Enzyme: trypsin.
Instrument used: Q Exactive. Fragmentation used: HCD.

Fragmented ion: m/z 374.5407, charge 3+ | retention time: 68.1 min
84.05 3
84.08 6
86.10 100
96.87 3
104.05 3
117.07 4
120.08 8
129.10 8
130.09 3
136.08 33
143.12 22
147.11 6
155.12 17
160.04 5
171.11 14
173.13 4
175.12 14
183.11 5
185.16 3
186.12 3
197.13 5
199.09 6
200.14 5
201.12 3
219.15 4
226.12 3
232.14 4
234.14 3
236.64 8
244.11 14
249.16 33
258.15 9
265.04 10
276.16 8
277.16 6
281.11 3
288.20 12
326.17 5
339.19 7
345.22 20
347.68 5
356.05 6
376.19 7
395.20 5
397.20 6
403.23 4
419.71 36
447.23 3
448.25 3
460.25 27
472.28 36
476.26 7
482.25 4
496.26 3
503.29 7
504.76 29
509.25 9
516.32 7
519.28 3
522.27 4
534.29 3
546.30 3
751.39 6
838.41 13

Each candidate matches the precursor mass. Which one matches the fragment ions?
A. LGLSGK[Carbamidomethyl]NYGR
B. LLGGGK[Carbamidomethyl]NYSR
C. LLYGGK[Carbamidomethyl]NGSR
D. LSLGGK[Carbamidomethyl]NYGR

A, that is, LGLSGK[Carbamidomethyl]NYGR.

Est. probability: 90%
Peak annotations:
86.10 → imm(L/I)
136.08 → imm(Y)
143.12 → a2
171.11 → b2
173.13 → LS-CO internal
175.12 → y1
183.11 → LS-H2O internal
201.12 → LS internal
232.14 → y2
258.15 → GLS internal
347.68 → y5++
376.19 → y6++
395.20 → y3
419.71 → y7++
476.26 → y8++
496.26 → y9-NH3++
504.76 → y9++
509.25 → y4
751.39 → y6
838.41 → y7